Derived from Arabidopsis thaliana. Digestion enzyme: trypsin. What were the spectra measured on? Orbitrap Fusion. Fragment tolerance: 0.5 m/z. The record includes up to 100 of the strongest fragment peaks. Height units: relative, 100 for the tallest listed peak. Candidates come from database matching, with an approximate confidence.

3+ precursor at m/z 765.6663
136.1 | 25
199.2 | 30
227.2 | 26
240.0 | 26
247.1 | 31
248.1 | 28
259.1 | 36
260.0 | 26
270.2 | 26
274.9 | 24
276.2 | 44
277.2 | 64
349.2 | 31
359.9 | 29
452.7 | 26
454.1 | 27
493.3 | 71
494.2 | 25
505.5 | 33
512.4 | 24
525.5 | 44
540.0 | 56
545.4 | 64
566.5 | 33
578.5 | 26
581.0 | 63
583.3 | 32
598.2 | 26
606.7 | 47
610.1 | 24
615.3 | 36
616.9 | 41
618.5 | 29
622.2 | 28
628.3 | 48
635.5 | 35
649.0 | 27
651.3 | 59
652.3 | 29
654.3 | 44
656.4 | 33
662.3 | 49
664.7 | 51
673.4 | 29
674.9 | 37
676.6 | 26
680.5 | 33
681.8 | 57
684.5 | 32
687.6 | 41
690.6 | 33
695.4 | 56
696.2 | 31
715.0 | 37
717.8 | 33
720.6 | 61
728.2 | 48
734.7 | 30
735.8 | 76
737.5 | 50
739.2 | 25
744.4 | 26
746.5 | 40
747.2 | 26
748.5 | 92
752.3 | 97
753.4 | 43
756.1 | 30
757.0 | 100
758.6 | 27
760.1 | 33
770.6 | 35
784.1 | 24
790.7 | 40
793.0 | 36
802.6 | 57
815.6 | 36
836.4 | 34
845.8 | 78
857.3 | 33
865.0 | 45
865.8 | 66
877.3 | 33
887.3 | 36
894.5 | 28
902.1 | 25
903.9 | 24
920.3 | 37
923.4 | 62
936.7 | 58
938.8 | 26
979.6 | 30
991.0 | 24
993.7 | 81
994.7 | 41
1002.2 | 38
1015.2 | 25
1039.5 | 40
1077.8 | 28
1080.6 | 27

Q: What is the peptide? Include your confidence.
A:
1. EM(+15.99)FQAM(+15.99)DTDNSGAITFDELK (high, 99%)

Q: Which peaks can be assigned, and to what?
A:
mz,ion
752.3,y6
993.7,y9
277.2,b2
651.3,y5
936.7,y8 or y17++
753.4,y6 isotope
994.7,y9 isotope
680.5,b12++
760.1,prec-H2O+++
652.3,y5 isotope
1080.6,y10
598.2,y11++

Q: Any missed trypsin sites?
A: Zero.

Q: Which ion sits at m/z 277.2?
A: The ion b2 gives the peak at m/z 277.2; it corresponds to the first 2 residues (EM), charge 1+.

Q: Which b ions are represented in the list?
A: b2 and b12.